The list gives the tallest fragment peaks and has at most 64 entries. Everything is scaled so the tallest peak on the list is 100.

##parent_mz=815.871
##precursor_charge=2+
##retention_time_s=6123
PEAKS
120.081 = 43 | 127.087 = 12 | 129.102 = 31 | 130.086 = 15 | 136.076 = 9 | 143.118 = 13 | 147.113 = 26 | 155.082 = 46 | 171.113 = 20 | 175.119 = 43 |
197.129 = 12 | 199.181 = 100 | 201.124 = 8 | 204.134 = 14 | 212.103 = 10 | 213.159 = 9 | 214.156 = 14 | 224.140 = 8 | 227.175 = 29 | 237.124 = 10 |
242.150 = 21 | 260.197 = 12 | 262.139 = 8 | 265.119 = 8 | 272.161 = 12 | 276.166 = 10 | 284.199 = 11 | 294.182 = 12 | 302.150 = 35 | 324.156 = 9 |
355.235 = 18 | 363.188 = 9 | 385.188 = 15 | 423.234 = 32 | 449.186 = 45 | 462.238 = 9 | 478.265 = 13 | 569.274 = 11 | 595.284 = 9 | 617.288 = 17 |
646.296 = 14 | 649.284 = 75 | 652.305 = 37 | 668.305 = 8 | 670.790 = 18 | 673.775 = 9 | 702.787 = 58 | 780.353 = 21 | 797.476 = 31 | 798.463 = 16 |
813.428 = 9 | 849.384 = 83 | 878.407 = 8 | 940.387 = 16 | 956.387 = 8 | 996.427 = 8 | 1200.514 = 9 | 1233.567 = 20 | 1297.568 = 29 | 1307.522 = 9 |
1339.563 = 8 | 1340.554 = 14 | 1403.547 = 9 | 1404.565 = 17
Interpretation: IIPGFM[Dioxidation]C[Carbamidomethyl]QGGDFTR (confidence 90%)
Formula: C70H107N19O22S2
Calculated mass: 1629.7279 Da
Bonds covered: 8 of 13
Observed mass: 1629.727 Da
Residues whose order the peaks leave open: G4-M6, C7-Q8, G10-D11
Fragment matches:
- immonium F, 120.081
- y1, 175.119
- a2, 199.181
- b2, 227.175
- y2, 276.166
- internal PGF, 302.150
- y3, 423.234
- y5, 595.284
- y6, 652.305
- y12++, 702.787
- y8, 940.387
- y11, 1307.522
- y12, 1404.565

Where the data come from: The origin of the sample is Taeniopygia guttata. The sample: run type: fraction series; extract: RIPA buffer protein extract, SDS-PAGE in-gel tryptic digest. Proteins were subjected to digestion with trypsin. Mass spectrometer: Q Exactive. Fragmentation method: HCD.